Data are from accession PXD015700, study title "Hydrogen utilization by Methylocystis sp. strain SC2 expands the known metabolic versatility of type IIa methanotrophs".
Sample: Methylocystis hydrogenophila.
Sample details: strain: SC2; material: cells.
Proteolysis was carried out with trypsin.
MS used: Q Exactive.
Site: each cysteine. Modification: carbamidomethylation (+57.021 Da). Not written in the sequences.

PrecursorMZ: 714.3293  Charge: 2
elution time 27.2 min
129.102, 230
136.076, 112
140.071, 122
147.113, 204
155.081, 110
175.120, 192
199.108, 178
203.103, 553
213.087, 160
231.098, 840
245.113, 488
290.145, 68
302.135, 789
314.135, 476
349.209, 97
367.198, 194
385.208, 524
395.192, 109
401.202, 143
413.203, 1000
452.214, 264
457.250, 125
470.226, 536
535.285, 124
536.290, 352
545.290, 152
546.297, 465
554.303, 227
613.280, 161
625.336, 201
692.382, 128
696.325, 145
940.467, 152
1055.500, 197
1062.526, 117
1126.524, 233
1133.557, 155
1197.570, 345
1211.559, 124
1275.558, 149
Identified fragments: 147.11 y1 +K; 349.21 y3 +TT; 692.38 y6 +TLE; 940.47 y8 +TM[+15.9949]; 1055.50 y9 +D; 1126.52 y10 +A; 1197.57 y11 +A; 231.10 b2 +TE; 302.14 b3 +A; 129.10 y1-H2O; 1062.53 y10-CH4SO; 213.09 b2-H2O; 203.10 a2
Candidates:
1. TEAADTM[+15.9949]TLETTK (high, 99%)
Modifications: oxidation on M7 | Formula: C57H98N14O26S | Precursor error: -4.0 ppm | Cleavages seen: 7 of 12 | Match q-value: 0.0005 | Order not shown by the fragments: T1-E2, T6-M7, T8-E10